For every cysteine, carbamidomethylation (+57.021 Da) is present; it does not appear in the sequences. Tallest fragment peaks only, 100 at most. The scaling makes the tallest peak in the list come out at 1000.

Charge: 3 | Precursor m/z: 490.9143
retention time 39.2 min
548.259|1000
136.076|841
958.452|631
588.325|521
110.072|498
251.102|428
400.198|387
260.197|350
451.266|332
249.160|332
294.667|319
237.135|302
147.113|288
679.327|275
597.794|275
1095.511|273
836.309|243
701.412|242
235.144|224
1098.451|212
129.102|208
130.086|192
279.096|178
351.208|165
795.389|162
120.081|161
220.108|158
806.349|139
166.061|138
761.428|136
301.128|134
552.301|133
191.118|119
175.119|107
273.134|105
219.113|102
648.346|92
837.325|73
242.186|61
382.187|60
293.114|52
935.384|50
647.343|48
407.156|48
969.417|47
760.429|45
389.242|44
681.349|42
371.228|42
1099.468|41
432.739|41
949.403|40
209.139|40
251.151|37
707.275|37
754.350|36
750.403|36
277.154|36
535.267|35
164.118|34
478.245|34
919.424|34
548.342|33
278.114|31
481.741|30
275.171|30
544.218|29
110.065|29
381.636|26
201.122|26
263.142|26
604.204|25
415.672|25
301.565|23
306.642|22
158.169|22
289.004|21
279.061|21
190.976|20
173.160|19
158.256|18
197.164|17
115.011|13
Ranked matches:
- IYVHYNEYEIK 99%
PTMs: none
Precursor mass error: +1.4 ppm
Intensity explained: 57%
Bond coverage: 10 of 10
Species: Homo sapiens
Precursor neutral mass: 1469.721 Da
Assigned peaks:
y8++: 548.26
imm Y: 136.08
y7: 958.45
imm H: 110.07
int YVH: 400.20
y2: 260.20
a2: 249.16
int VH: 237.14
y1: 147.11
y10++: 679.33
y9++: 597.79
y8: 1095.51
y1-H2O: 129.10
y1-NH3: 130.09
y6: 795.39
int HY: 301.13
y4: 552.30
int HY-CO: 273.13
y2-H2O: 242.19
int EY: 293.11
int YNE: 407.16
y3: 389.24
y5: 681.35
y3-H2O: 371.23
int VH-CO: 209.14
b2: 277.15
b7: 919.42
int YN: 278.11
int HYNE: 544.22

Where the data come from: Origin (species): Homo sapiens. MS/MS fragmentation: HCD.